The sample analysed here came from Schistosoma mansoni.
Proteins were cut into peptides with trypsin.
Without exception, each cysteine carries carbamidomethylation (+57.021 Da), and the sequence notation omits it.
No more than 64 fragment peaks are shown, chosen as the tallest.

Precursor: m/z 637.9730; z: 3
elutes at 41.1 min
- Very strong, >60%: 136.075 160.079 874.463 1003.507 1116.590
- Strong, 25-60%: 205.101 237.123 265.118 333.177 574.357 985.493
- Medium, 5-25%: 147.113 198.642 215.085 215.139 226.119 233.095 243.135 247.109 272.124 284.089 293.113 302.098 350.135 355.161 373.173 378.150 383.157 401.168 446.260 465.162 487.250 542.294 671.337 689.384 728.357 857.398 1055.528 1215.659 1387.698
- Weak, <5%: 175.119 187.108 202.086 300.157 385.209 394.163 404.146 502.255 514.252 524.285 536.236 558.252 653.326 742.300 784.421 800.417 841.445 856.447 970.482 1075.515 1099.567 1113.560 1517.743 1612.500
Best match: MTYEGDVLEGQDKIGEK
How sure: very strong
Could also be: none
Mods: none
Chemical formula: C81H130N20O31S
Calculated mass: 1910.8932 Da
Precursor mass error: +2.1 ppm
Intensity explained: 76%
Bond coverage: 11 of 16
From protein: Nuclear transport factor 2 (Q15ES0)
Location: 43-59
Labelled peaks:
y8: 874.463
imm. Y: 136.075
y10: 1116.590
y9: 1003.507
a2: 205.101
internal-TY: 265.118
internal-TY-CO: 237.123
y3: 333.177
y9-H2O: 985.493
y5: 574.357
internal-YE: 293.113
y11: 1215.659
b2: 233.095
y6: 689.384
internal-GDV: 272.124
y1: 147.113
internal-YEGD: 465.162
internal-EGD: 302.098
b2-H2O: 215.085
y13: 1387.698
y4: 446.260
internal-LE: 243.135
internal-TY-H2O: 247.109
internal-EGD-H2O: 284.089
internal-EGDV: 401.168
b3-H2O: 378.150
internal-LE-CO: 215.139
internal-YEG: 350.135
y8-H2O: 856.447
y9++: 502.255
y7-NH3: 800.417
internal-GDVL: 385.209
internal-TYE: 394.163
y10-NH3: 1099.567
internal-LEG: 300.157